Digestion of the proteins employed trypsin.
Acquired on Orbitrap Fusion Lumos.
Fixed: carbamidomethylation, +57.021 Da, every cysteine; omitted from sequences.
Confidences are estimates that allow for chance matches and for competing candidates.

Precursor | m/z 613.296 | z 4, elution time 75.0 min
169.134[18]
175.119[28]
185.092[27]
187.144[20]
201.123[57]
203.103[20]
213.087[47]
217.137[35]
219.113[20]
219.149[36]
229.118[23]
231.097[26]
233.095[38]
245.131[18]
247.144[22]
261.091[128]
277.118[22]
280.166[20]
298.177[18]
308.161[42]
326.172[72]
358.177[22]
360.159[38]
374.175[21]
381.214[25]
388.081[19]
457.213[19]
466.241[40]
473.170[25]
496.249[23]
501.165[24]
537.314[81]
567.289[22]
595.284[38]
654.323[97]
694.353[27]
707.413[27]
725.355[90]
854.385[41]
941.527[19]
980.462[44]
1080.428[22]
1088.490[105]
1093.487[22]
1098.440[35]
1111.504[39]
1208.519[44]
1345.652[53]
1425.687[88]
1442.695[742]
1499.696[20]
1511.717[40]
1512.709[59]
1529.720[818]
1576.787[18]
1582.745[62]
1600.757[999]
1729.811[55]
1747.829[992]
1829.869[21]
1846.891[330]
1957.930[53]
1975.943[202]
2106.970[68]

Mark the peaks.
1600.757: y13 | 1747.829: y14 | 1529.720: y12 | 1442.695: y11 | 1846.891: y15 | 1975.943: y16 | 261.091: internal-ME | 1088.490: y8 | 1425.687: y11-NH3 | 326.172: b3-H2O | 2106.970: y17 | 1582.745: y13-H2O | 1512.709: y12-NH3 | 201.123: internal-EV-CO | 1729.811: y14-H2O | 1345.652: y10 | 1957.930: y16-H2O | 213.087: b2-H2O | 854.385: y6 | 1511.717: y12-H2O | 466.241: y3 | 233.095: internal-ME-CO | 360.159: internal-MEV | 595.284: y4 | 219.149: internal-VF-CO | 217.137: internal-IM-CO | 175.119: y1 | 694.353: y5 | 185.092: internal-SP | 231.097: b2 | 229.118: internal-EV | 247.144: internal-VF | 1829.869: y15-NH3 | 374.175: internal-IME | 219.113: internal-FA | 203.103: a2 | 457.213: b4-H2O | 245.131: internal-IM

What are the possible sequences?
ETIMEVFASPTRPHCVEYQR
Assignment confidence: very strong

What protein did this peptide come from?
EF-hand domain-containing protein (g.40042, A0A1B6FG69, Cuerna arida), residues 235 to 254.

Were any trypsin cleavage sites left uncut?
The peptide contains none.

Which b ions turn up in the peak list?
b2.